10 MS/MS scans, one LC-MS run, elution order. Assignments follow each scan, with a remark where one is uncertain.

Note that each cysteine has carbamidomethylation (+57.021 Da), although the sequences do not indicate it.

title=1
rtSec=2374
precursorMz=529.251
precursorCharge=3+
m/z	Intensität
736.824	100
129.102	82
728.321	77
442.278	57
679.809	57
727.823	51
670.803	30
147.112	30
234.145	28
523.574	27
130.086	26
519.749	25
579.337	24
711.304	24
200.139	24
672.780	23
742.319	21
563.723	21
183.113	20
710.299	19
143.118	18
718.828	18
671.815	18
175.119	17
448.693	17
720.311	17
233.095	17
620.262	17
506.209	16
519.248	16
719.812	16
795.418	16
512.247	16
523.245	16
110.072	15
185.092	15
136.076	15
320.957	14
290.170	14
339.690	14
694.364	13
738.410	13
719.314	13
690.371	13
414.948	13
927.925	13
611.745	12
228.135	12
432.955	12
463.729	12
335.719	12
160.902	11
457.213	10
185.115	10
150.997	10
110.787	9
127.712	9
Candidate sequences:
  INSNSKVDDVELSK with a calcium ion in place of two protons (+37.947 Da) (unlocalised) - 0.90
Matched peaks: 147.112 -> y1, 234.145 -> y2, 690.371 -> y6, 679.809 -> y12++, 736.824 -> y13++, 228.135 -> b2, 448.693 -> b8++, 506.209 -> b9++, 620.262 -> b11++, 720.311 -> b13++, 129.102 -> y1-H2O, 130.086 -> y1-NH3, 670.803 -> y12-H2O++, 727.823 -> y13-H2O++, 728.321 -> y13-NH3++, 611.745 -> b11-NH3++, 711.304 -> b13-H2O++, 200.139 -> a2, 523.245 -> p-H2O+++, 523.574 -> p-NH3+++

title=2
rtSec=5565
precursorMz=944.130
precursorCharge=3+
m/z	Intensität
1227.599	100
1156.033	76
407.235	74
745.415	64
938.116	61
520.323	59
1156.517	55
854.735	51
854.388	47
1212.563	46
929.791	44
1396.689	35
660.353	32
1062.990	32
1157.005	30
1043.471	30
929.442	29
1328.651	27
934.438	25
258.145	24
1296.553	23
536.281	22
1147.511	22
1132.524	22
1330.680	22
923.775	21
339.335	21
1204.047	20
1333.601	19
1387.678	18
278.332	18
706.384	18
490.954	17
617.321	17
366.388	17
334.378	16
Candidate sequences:
  LGVHIADVSHYVTENSPIDKEALER, carrying a potassium ion in place of a proton (+37.956 Da) at an undetermined site - 0.40
Matched peaks: 617.321 -> y5, 745.415 -> y6, 1062.990 -> y18++, 1156.033 -> y20++, 1212.563 -> y21++, 407.235 -> b4, 520.323 -> b5, 706.384 -> b7, 929.442 -> b17++, 1043.471 -> b19++, 1328.651 -> b24++, 1147.511 -> y20-NH3++, 1204.047 -> y21-NH3++, 938.116 -> p-H2O+++, 258.145 -> internal KE

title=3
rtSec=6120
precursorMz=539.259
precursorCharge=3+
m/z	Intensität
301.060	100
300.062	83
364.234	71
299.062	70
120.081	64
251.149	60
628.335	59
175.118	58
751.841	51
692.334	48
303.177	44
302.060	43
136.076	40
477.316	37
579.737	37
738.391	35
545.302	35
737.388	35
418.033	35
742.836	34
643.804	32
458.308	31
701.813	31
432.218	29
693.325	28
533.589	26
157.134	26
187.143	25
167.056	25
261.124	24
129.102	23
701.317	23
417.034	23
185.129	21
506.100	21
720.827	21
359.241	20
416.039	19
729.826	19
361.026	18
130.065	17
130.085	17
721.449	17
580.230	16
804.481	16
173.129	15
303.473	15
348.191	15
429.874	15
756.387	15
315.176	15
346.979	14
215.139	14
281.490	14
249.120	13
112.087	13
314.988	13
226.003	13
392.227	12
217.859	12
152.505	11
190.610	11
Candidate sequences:
  ITDFLSENAEVIAR, carrying a calcium ion in place of two protons (+37.947 Da) at an undetermined site - 0.40
Matched peaks: 175.118 -> y1, 359.241 -> y3, 458.308 -> y4, 643.804 -> y11++, 701.317 -> y12++, 751.841 -> y13++, 215.139 -> b2, 742.836 -> y13-H2O++, 187.143 -> a2, 348.191 -> internal FLS, 112.087 -> immonium R-NH3, 120.081 -> immonium F, 701.813 -> y12++ isotope

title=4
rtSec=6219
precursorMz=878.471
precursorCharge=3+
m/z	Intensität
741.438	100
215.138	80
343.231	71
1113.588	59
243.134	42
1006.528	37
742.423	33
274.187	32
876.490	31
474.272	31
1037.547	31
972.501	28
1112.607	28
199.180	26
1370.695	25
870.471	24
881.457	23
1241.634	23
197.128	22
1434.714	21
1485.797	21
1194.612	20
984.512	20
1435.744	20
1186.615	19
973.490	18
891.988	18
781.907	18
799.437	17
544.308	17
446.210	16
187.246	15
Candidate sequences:
  ELYSQTQAILNKEEIEPAVMPVK isolated at M+3 - 0.65
  ELYSQTQAILN(deam)KEEIEPAVMPVK isolated at M+2 - 0.20
The 1 Da shift has two readings: isotope or deamidation.
Matched peaks, assuming the first: 343.231 -> y3, 474.272 -> y4, 741.438 -> y7, 870.471 -> y8, 1112.607 -> y10, 1241.634 -> y11, 1194.612 -> y21++, 243.134 -> b2, 215.138 -> a2, 197.128 -> internal PV

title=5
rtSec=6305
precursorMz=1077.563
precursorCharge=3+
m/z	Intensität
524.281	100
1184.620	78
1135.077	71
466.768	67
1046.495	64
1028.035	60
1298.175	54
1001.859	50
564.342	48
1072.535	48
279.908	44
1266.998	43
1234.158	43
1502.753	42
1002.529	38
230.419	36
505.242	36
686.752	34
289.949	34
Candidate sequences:
  NIYNMQVVTIPTNQPVVR(cit)DDRPDLIYR - 0.35
  NIYNMQVVTIPTN(deam)QPVVRDDRPDLIYR - 0.30
  NIYNMQVVTIPTNQ(deam)PVVRDDRPDLIYR - 0.10
The peaks do not settle the modification site.
Matched peaks, assuming the first: 564.342 -> y4, 466.768 -> y7++, 524.281 -> y8++, 1028.035 -> y17++, 1135.077 -> y19++, 1184.620 -> y20++, 1234.158 -> y21++, 1298.175 -> y22++, 505.242 -> b4, 1046.495 -> b9-NH3

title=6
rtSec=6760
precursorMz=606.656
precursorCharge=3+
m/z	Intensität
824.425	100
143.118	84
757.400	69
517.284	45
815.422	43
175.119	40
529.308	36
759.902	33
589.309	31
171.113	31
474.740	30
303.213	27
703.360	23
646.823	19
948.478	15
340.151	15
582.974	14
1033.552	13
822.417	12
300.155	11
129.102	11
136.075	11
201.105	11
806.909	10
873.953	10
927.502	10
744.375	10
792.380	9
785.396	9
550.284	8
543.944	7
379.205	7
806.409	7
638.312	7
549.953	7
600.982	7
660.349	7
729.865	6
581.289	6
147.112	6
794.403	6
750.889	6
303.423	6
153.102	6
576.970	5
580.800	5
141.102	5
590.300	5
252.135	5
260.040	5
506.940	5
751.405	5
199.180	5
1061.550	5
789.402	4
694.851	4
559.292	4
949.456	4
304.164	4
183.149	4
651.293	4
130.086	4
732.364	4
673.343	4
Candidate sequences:
  AVELLDLVGIPMPEKR, carrying a calcium ion in place of two protons (+37.947 Da) at an undetermined site - 0.90
Matched peaks: 175.119 -> y1, 303.213 -> y2, 529.308 -> y4, 660.349 -> y5, 757.400 -> y6, 379.205 -> y6++, 927.502 -> y8, 646.823 -> y11++, 703.360 -> y12++, 759.902 -> y13++, 506.940 -> y13+++, 824.425 -> y14++, 549.953 -> y14+++, 873.953 -> y15++, 582.974 -> y15+++, 171.113 -> b2, 300.155 -> b3, 792.380 -> b7, 948.478 -> b9, 1061.550 -> b10, 822.417 -> b15++, 638.312 -> y11-NH3++, 694.851 -> y12-NH3++, 815.422 -> y14-H2O++, 153.102 -> b2-H2O, 143.118 -> a2, 1033.552 -> a10, 600.982 -> p-NH3+++, 550.284 -> y14+++ isotope

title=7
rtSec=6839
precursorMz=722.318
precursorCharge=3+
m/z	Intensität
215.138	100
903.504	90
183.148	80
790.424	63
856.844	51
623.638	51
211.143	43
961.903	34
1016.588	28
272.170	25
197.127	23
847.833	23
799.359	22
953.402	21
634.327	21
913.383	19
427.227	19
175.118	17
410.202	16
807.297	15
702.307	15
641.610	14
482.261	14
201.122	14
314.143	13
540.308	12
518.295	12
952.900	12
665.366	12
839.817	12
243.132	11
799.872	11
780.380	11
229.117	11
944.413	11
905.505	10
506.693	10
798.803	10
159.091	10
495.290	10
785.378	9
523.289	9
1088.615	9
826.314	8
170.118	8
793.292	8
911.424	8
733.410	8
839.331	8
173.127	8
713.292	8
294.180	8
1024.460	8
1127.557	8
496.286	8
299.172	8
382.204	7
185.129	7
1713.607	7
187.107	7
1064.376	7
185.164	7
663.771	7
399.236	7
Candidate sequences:
  EIPIVGDDYVDMDFGSGAVK and a calcium ion in place of two protons (+37.947 Da), position not fixed by the fragments - 0.40
Matched peaks: 518.295 -> y6, 665.366 -> y7, 780.380 -> y8, 911.424 -> y9, 702.307 -> y13++, 807.297 -> y15++, 856.844 -> y16++, 913.383 -> y17++, 961.903 -> y18++, 641.610 -> y18+++, 243.132 -> b2, 798.803 -> y15-NH3++, 847.833 -> y16-H2O++, 952.900 -> y18-H2O++, 953.402 -> y18-NH3++, 215.138 -> a2

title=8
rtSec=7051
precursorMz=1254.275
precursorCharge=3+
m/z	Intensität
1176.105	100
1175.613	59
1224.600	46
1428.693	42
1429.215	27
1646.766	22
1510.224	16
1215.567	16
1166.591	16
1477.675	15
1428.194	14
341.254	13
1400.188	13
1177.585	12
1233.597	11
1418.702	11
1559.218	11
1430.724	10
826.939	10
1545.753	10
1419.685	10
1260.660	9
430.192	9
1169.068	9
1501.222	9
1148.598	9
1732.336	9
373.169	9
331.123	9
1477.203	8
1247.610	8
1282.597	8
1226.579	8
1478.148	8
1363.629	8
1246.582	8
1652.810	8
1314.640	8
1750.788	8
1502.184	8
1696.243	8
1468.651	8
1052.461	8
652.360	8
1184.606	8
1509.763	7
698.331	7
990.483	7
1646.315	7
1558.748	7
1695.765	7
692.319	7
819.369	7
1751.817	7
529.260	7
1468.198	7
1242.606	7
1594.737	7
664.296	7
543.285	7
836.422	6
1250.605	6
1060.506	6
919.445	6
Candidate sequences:
  IKNQIAPGTEGGYTTYWPTGEVTSIYDACM(ox)KYK isolated at M+2 - 0.30
Matched peaks: 373.169 -> y5++, 698.331 -> y11++, 1215.567 -> y20++, 1430.724 -> b14, 1477.675 -> y12-NH3, 1750.788 -> y31-NH3++, 1148.598 -> b12-H2O, 1224.600 -> b23-NH3++, 1247.610 -> p-H2O+++

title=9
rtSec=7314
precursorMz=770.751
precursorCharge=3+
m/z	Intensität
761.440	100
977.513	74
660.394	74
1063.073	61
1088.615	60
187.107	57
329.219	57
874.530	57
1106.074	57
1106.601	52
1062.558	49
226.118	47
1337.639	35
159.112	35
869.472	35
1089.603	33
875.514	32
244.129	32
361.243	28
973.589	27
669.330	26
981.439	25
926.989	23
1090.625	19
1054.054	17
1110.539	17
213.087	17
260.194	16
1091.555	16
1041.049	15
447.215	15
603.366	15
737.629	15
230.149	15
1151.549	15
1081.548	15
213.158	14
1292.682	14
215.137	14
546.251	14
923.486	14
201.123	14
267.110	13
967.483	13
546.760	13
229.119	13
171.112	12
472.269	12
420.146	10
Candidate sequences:
  VSGITDLSLNSIDVLTGIETLK plus a sodium ion in place of a proton (+21.982 Da), site not determined - 0.90
Matched peaks: 260.194 -> y2, 361.243 -> y3, 603.366 -> y5, 660.394 -> y6, 761.440 -> y7, 874.530 -> y8, 973.589 -> y9, 1088.615 -> y10, 926.989 -> y17++, 977.513 -> y18++, 1062.558 -> y20++, 1106.074 -> y21++, 187.107 -> b2, 244.129 -> b3, 1337.639 -> b13, 472.269 -> y4-H2O, 1054.054 -> y20-NH3++, 226.118 -> b3-H2O, 1091.555 -> b11-H2O, 159.112 -> a2, 171.112 -> internal GI, 201.123 -> internal LS, 213.158 -> internal VL, 215.137 -> internal IT, 229.119 -> internal ID

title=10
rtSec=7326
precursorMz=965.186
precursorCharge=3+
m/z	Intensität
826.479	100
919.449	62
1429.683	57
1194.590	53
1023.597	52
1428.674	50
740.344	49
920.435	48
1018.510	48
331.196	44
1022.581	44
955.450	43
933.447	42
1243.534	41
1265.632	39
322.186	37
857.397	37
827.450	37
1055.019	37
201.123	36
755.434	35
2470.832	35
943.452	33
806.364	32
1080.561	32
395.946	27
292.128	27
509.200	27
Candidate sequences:
  ARDLSVIAPVLETVYANVQIYEAETK isolated at M+1 - 0.90
Matched peaks: 740.344 -> y6, 1080.561 -> y9, 1194.590 -> y10, 1265.632 -> y11, 1428.674 -> y12, 755.434 -> b7, 826.479 -> b8, 1022.581 -> b10, 1429.683 -> y12 isotope

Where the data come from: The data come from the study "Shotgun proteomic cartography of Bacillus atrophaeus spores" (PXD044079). The biological source of the sample is Bacillus atrophaeus ATCC 9372. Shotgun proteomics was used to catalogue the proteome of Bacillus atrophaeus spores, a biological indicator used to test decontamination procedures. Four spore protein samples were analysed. Sample details: strain: ATCC 9372; material: spores; extract: SDS-PAGE single band, trypsin digest. The protease here was trypsin. For these measurements the instrument was Q Exactive HF.